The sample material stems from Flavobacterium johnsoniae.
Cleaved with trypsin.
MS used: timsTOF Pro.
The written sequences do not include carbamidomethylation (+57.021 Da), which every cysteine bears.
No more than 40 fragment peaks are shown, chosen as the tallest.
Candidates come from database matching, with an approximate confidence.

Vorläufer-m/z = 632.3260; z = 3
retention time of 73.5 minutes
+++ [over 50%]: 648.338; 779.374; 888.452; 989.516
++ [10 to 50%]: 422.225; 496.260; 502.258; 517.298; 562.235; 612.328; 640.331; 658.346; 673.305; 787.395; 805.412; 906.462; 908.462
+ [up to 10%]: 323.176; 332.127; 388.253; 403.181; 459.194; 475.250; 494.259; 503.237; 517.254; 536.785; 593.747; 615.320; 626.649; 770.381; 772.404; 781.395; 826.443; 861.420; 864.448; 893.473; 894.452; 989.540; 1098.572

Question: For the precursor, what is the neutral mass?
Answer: 1893.956 Da, which is the difference m/z − 1.00728 multiplied by 3.

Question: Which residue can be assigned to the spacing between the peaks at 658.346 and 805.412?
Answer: Gap of 147.066 observed, consistent with residue mass 147.068 for phenylalanine (F).

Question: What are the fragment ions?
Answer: 388.253 is y4; 517.298 is y5; 648.338 is y6; 779.374 is y7; 989.516 is y9; 658.346 is b6; 805.412 is b7; 906.462 is b8; 502.258 is b9^2+; 536.785 is y10-18^2+; 640.331 is b6-18; 787.395 is b7-18; 888.452 is b8-18; 1098.572 is b10-18; 615.320 is b11-18^2+; 626.649 is prec-17^3+; 332.127 is internal MEA; 673.305 is internal PIMMEA

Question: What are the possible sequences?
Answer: EGEKLTFTPIMMEAVAK
Match probability: 99%

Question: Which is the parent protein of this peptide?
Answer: Dihydrolipoamide acetyltransferase component of pyruvate dehydrogenase complex (SAMN05444388_102569, A0A1M5JJQ7), residues 270 to 286 (other genes whose proteins hold it: 1).

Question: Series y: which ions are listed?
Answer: y4, y5, y6, y7 and y9.